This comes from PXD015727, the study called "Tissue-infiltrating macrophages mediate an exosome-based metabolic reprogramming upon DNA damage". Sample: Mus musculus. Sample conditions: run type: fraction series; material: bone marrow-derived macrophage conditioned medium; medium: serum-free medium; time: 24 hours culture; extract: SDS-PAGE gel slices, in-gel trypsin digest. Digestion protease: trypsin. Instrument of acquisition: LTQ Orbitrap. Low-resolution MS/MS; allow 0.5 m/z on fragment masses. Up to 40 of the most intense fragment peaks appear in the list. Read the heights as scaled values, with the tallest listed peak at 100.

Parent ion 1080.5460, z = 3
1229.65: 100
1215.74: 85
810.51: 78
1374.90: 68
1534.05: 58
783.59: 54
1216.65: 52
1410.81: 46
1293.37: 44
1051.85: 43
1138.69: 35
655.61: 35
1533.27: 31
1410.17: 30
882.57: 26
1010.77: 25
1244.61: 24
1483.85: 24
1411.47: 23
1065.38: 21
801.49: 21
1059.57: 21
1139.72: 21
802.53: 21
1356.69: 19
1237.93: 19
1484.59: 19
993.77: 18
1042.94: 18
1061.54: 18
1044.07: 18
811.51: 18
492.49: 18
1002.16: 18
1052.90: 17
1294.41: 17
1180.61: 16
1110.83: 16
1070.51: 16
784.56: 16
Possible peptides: {"TH(+57.02)TQDAVPLTLGQEFSGYVQQVQYAM(+15.99)VR": "long shot", "(+57.02)-THTQDAVPLTLGQEFSGYVQQVQYAM(+15.99)VR": "long shot"}
Too few site-determining ions to place the modification firmly.
Precursor neutral mass: 3238.616 Da
Fragment assignments (top candidate): 1215.74: y21^2+; 810.51: b7; 1374.90: b24^2+; 783.59: y6; 1293.37: b23^2+; 1051.85: b19^2+; 1138.69: y9; 655.61: y5; 1533.27: b27^2+; 1410.17: b25^2+; 882.57: y7; 1010.77: y8; 1483.85: b26^2+; 1139.72: y9 isotope; 1237.93: y10; 811.51: b7 isotope; 492.49: y4; 1002.16: b18^2+; 1110.83: y19^2+; 784.56: y6 isotope